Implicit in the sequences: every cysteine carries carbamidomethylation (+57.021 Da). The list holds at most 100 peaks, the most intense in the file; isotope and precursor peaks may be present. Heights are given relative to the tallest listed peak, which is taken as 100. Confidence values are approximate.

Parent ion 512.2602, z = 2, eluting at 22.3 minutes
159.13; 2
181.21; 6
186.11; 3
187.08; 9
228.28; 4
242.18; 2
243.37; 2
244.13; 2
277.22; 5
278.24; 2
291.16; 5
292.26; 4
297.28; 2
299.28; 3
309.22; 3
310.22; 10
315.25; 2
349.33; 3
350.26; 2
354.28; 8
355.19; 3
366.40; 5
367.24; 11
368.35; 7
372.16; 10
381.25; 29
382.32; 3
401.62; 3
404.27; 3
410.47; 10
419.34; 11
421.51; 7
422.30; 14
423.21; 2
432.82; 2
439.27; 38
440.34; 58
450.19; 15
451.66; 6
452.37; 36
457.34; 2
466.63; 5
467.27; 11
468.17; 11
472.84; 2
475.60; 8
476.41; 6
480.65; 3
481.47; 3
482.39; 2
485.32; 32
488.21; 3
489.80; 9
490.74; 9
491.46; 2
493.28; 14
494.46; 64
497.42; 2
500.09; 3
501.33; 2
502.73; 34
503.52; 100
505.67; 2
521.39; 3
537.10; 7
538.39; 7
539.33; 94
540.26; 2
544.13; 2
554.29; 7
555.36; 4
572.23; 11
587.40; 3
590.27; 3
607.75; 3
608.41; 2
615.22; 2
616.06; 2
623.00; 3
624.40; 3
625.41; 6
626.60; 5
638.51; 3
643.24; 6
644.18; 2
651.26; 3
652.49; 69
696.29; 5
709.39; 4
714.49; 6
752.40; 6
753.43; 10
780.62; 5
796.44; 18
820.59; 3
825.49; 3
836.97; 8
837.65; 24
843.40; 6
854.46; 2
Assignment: GEGQLSAAER(+6) - 0.99
Modifications: a heavy SILAC label on R10 | Chemical formula: C34[13C]6H68N14O17 | Calculated mass: 1022.5088 Da | Precursor error: -2.9 ppm | Share of listed intensity explained: 49% | Bond coverage: 8 of 9 | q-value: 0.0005 | From protein: Elongation factor 2 (Eef2, P58252) | Residues: 240-249 | Protein's organism: Mus musculus | Residues whose order the peaks leave open: G1-E2
Identified fragments:
181.21 y1
310.22 y2
381.25 y3
452.37 y4
539.33 y5
652.49 y6
837.65 y8
419.34 y8^2
187.08 b2
244.13 b3
372.16 b4
485.32 b5
572.23 b6
843.40 b9
410.47 y8-H2O^2
467.27 b5-H2O
468.17 b5-NH3
554.29 b6-H2O
625.41 b7-H2O
825.49 b9-H2O
159.13 a2
503.52 prec-H2O^2
382.32 y3 isotope
540.26 y5 isotope

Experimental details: The material is from Mus musculus. Experimental condition: strain: TtT/GF; material: cultured cells; silac mix: vehicle (light) and TGFβ (heavy); fraction: fraction 3. Peptides were generated by digestion with trypsin. Source instrument: LTQ Orbitrap. Fragments were measured at unit resolution, so match them within 0.5 m/z.